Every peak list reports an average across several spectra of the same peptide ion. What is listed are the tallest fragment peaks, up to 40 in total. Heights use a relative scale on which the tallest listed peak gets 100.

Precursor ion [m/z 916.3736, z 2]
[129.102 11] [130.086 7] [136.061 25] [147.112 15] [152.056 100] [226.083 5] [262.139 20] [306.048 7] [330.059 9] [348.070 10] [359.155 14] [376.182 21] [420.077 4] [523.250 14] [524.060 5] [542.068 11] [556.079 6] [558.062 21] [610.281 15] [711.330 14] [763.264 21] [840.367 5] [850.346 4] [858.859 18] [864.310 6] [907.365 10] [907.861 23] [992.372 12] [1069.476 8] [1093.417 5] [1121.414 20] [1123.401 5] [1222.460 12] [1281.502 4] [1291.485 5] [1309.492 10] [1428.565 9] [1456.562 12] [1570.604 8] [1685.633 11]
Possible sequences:
- DC[Carbamidomethyl]SREDTQETSFNDK, 99%
Calculated mass: 1830.7326 Da | Share of listed intensity explained: 61% | Cleavages seen: 10 of 14 | From protein: Neutrophilic granule protein (Ngp, O08692) | Position in protein: 118-132 | Organism: Mus musculus | Order taken from the database: C2-D6
Ion assignments: {"y1-18": 129.10, "y1-17": 130.09, "y1": 147.11, "y2": 262.14, "y3-17": 359.16, "y3": 376.18, "y4": 523.25, "y5": 610.28, "y6": 711.33, "b6": 763.26, "y7": 840.37, "y14-17^2+": 850.35, "y14^2+": 858.86, "b7": 864.31, "parent-18^2+": 907.37, "parent-17^2+": 907.86, "b8": 992.37, "y9": 1069.48, "a9": 1093.42, "b9": 1121.41, "b10": 1222.46, "a11": 1281.50, "b11-18": 1291.49, "b11": 1309.49, "a12": 1428.57, "b12": 1456.56, "b13": 1570.60, "b14": 1685.63}

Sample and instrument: The biological source of the sample is Mus musculus. The spectra were recorded with HCD fragmentation.